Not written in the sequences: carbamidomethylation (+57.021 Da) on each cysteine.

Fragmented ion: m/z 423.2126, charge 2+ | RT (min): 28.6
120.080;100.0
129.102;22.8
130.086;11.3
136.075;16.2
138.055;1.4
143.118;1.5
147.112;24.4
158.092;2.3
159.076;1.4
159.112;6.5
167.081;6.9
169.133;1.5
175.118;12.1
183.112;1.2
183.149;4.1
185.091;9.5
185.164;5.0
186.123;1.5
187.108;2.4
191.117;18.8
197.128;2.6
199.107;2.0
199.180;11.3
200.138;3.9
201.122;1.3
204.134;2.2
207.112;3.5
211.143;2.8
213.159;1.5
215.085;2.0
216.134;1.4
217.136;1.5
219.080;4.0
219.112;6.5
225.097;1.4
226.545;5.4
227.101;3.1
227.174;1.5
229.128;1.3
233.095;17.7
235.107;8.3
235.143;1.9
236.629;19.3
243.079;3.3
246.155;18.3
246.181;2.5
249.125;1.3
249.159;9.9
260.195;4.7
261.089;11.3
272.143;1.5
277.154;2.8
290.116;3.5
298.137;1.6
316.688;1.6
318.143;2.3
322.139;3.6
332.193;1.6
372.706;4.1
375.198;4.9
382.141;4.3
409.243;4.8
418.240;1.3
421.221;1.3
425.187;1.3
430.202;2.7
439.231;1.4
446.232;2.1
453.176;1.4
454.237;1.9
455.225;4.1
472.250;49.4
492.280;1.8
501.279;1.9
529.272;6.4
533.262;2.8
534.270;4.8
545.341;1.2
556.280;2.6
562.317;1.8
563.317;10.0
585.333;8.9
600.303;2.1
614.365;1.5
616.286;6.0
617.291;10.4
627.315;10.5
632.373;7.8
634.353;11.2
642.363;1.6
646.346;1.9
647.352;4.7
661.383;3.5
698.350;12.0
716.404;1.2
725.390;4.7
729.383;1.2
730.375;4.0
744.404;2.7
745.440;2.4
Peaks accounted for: 120.080 = imm F, 129.102 = y1-H2O, 130.086 = y1-NH3, 136.075 = imm Y, 147.112 = y1, 191.117 = a2, 219.112 = b2, 246.181 = y2, 290.116 = int(AAM(+15.99)), 382.141 = int(AM(+15.99)Y), 409.243 = y3, 453.176 = int(AAM(+15.99)Y), 492.280 = y4-CH4SO, 556.280 = y4, 563.317 = y5-CH4SO, 627.315 = y5, 634.353 = y6-CH4SO, 698.350 = y6
Possible identities:
1) FAAM(+15.99)YVK (0.90)
PTMs: oxidation on M4 | Elemental formula: C40H60N8O10S | Theoretical neutral mass: 844.4153 Da | Precursor mass error: -5.5 ppm | Share of listed intensity explained: 41% | Source protein: Thioredoxin reductase (Ferpe_0971, H9UC38) | Taxon: Fervidobacterium pennivorans | Measured neutral mass: 844.411 Da

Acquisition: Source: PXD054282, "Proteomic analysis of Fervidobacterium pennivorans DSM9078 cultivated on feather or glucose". The sample originates from Fervidobacterium pennivorans DSM 9078. Recorded for this sample: strain: DSM 9078; genome: CP003260. Proteins were subjected to digestion with trypsin. MS used: Orbitrap Exploris 480.